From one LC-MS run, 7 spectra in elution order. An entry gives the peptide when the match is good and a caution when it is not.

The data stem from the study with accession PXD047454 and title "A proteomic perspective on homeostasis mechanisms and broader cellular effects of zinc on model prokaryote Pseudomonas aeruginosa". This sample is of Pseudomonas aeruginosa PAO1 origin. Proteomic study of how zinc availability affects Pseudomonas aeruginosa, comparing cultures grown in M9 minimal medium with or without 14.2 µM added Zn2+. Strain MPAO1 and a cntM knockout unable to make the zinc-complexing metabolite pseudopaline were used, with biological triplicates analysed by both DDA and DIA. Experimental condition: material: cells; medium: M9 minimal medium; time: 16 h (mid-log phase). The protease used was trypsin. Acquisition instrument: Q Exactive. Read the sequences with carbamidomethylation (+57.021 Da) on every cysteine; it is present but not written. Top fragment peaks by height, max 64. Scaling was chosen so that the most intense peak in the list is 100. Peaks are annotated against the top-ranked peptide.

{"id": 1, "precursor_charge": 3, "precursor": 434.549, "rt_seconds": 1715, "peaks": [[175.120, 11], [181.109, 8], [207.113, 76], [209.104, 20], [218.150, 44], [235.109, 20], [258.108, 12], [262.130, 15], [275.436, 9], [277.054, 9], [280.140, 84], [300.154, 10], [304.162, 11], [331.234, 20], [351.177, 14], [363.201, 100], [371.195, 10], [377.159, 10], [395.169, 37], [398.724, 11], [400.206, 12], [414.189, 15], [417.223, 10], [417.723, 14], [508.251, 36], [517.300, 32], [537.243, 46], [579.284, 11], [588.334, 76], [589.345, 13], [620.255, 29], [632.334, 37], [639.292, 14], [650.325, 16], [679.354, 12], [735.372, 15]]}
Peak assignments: no assignments
Peptide call: none found
Neutral mass: 1300.625 Da

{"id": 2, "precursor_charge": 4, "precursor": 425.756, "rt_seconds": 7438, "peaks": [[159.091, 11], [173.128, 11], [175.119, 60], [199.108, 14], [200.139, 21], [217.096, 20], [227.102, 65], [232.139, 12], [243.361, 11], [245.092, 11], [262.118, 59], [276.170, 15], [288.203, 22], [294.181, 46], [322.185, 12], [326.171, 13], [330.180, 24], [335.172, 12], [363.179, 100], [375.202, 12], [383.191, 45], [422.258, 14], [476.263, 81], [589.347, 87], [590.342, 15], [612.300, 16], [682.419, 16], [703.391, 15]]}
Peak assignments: no assignments
Peptide call: unidentified
Neutral mass: 1698.995 Da

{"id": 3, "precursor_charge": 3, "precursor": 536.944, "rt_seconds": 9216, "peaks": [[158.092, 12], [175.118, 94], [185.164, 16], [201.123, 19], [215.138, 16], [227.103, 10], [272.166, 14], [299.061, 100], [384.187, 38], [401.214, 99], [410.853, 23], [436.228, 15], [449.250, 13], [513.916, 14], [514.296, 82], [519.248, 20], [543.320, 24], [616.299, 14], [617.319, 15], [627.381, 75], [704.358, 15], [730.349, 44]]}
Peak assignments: no assignments
Peptide call: no peptide assigned
Neutral mass: 1607.810 Da

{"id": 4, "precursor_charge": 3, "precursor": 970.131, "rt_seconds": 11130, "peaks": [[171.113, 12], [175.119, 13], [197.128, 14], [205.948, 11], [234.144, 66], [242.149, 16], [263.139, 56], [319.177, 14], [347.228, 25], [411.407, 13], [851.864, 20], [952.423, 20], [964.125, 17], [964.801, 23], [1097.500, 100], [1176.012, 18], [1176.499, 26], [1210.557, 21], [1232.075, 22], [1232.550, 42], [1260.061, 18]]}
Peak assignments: no assignments
Peptide call: unknown
Neutral mass: 2907.371 Da

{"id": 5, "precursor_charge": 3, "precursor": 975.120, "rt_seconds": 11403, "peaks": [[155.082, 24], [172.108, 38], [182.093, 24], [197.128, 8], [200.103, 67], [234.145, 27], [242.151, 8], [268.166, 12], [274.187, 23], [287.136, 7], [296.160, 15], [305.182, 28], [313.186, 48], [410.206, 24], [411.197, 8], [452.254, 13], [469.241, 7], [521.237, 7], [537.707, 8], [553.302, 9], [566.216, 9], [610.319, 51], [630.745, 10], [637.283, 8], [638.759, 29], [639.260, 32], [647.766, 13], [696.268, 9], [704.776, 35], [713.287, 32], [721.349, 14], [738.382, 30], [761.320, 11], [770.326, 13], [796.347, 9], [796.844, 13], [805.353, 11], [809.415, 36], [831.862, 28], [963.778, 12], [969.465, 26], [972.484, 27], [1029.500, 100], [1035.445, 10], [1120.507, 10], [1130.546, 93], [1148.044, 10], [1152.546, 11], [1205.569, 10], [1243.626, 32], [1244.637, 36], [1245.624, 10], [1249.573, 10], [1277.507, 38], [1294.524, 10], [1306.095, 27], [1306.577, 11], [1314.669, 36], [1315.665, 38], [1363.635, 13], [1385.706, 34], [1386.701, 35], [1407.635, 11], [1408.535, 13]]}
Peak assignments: no assignments
Peptide call: no peptide assigned
Neutral mass: 2922.338 Da

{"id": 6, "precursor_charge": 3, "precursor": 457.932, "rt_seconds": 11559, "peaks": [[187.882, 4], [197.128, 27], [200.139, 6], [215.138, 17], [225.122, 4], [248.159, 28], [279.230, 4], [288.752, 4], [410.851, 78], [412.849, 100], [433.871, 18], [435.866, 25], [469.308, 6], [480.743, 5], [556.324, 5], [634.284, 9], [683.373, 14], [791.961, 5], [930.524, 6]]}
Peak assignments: no assignments
Peptide call: no reliable match
Neutral mass: 1370.774 Da

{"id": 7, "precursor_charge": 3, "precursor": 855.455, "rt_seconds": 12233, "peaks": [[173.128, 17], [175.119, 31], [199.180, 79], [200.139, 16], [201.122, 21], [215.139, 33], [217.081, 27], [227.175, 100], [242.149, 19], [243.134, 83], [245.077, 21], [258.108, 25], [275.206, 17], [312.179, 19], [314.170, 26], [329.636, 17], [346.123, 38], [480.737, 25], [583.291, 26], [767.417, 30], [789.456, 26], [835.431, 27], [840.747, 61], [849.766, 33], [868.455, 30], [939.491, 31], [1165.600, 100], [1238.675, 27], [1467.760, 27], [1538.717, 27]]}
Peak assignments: no assignments
Peptide call: unassigned
Neutral mass: 2563.343 Da